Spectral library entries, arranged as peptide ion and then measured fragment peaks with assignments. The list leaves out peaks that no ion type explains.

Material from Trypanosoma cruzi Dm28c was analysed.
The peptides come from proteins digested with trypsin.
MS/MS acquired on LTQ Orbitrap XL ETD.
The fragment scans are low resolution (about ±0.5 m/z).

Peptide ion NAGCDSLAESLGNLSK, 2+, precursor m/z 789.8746
> m=631.44 i=24 y6
> m=661.26 i=38 b7
> m=718.46 i=38 y7
> m=847.47 i=37 y8
> m=848.54 i=20 y8 isotope
> m=861.32 i=21 b9
> m=918.49 i=100 y9
> m=919.59 i=26 y9 isotope
> m=1061.49 i=20 b11
> m=1118.69 i=21 y11
> m=1233.70 i=22 y12
Confidence: 0.99